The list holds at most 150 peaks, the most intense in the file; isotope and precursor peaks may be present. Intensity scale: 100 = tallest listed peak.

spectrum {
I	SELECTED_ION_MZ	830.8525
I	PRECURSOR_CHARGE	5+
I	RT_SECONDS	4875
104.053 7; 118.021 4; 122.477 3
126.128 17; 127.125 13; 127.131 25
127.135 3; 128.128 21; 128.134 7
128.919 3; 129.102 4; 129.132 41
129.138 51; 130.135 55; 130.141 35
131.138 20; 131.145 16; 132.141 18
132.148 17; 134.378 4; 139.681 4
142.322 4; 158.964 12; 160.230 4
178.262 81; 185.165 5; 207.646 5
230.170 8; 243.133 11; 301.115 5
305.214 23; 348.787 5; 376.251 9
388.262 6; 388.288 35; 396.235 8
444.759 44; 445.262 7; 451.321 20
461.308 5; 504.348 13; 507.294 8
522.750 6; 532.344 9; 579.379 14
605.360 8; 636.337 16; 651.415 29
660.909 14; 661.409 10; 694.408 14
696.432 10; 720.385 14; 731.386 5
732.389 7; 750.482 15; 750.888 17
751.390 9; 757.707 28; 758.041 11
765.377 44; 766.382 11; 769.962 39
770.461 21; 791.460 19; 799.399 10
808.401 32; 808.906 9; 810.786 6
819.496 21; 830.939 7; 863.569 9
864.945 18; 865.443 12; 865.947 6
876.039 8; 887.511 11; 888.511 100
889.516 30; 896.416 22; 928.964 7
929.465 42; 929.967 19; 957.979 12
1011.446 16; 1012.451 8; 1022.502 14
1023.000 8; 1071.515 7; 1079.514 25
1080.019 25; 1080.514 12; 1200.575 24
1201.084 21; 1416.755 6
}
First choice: [TMTpro]-AMEEMN[Deamidated]GK[TMTpro]DLEGENIEIVFAK[TMTpro]PPDQK[TMTpro], firm, 99%
Modified residues: a TMTpro tag on the N-terminus, deamidation on N6, a TMTpro tag on K8, a TMTpro tag on K21 and a TMTpro tag on K26 | Calculated mass: 4149.2120 Da | Precursor error: +3.4 ppm | Bonds covered: 23 of 25 | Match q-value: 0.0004 | Protein's organism: Mus musculus
Peak annotations:
m/z 104.05: immonium M
m/z 126.13: reporter
m/z 127.13: reporter
m/z 127.13: reporter
m/z 127.14: reporter
m/z 128.13: reporter
m/z 128.13: reporter
m/z 129.13: reporter
m/z 129.14: reporter
m/z 130.14: reporter
m/z 130.14: reporter
m/z 131.14: reporter
m/z 131.15: reporter
m/z 132.14: reporter
m/z 132.15: reporter
m/z 243.13: internal-LE
m/z 301.12: internal-GEN
m/z 305.21: tag ion
m/z 376.25: b1
m/z 396.24: y4++
m/z 444.76: y5++
m/z 445.26: y5++ 13C
m/z 451.32: y1
m/z 504.35: internal-AK[TMTpro]
m/z 507.29: b2
m/z 579.38: y2
m/z 605.36: internal-N[Deamidated]GK[TMTpro]
m/z 636.34: b3
m/z 651.42: internal-FAK[TMTpro]
m/z 660.91: y6++
m/z 661.41: y6++ 13C
m/z 694.41: y3
m/z 696.43: y7++
m/z 720.39: internal-N[Deamidated]GK[TMTpro]D
m/z 750.48: internal-VFAK[TMTpro]
m/z 750.89: b8++
m/z 751.39: b8++ 13C
m/z 765.38: b4
m/z 766.38: b4 13C
m/z 769.96: y8++
m/z 770.46: y8++ 13C
m/z 791.46: y4
m/z 799.40: b9-H2O++
m/z 808.40: b9++
m/z 808.91: b9++ 13C
m/z 819.50: y9++
m/z 864.95: b10++
m/z 865.44: b10++ 13C
m/z 865.95: b10++ 13C2
m/z 876.04: y10++
m/z 888.51: y5
m/z 889.52: y5 13C
m/z 896.42: b5
m/z 929.47: b11++
m/z 929.97: b11++ 13C
m/z 957.98: b12++
m/z 1011.45: b6
m/z 1012.45: b6 13C
m/z 1022.50: b13++
m/z 1023.00: b13++ 13C
m/z 1079.51: b14++
m/z 1080.02: b14++ 13C
m/z 1080.51: b14++ 13C2
m/z 1200.58: b16++
m/z 1201.08: b16++ 13C

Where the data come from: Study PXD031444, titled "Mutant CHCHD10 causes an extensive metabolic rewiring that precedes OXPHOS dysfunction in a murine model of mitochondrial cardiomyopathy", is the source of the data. The biological material was derived from Mus musculus. Recorded for this sample: material: heart. The sample was digested using trypsin. Spectra from Orbitrap Fusion Lumos, fragmentation method HCD.